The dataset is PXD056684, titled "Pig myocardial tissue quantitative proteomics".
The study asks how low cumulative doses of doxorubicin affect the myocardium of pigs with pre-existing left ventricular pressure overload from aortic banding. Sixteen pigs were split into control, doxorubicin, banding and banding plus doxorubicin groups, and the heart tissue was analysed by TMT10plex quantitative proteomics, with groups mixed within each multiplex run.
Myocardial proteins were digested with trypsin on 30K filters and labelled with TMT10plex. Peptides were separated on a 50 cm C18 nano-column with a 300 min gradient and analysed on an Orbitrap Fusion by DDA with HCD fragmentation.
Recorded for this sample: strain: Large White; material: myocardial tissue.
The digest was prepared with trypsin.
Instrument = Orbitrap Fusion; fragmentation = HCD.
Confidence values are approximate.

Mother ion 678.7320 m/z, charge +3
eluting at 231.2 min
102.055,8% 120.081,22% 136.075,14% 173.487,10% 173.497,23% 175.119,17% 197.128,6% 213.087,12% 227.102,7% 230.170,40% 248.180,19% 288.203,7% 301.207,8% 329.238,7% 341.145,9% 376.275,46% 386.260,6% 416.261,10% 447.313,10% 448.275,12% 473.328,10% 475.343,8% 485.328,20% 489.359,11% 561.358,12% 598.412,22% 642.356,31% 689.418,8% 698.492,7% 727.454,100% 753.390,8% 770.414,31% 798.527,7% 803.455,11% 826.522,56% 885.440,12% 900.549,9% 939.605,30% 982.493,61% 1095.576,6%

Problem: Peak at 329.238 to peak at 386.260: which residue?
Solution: The observed gap, 57.022, agrees with the residue mass of glycine (G), 57.021.

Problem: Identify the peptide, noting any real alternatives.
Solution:
* (tmt)-VGVLEVLLPDQPEAVAR (prob. 99%)

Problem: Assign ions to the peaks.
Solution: 175.12 -> y(1) +R; 416.26 -> y(4) +AVA; 642.36 -> y(6) +PE; 770.41 -> y(7) +Q; 885.44 -> y(8) +D; 982.49 -> y(9) +P; 1095.58 -> y(10) +L; 329.24 -> b(1) +(tmt)-V; 386.26 -> b(2) +G; 485.33 -> b(3) +V; 598.41 -> b(4) +L; 727.45 -> b(5) +E; 826.52 -> b(6) +V; 939.61 -> b(7) +L; 753.39 -> y(7)-NH3; 798.53 -> a(6); 213.09 -> internal PD; 227.10 -> internal PE; 341.15 -> internal PDQ; 102.06 -> Imm-E; 230.17 -> tag ion

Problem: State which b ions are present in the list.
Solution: b1, b2, b3, b4, b5, b6 and b7.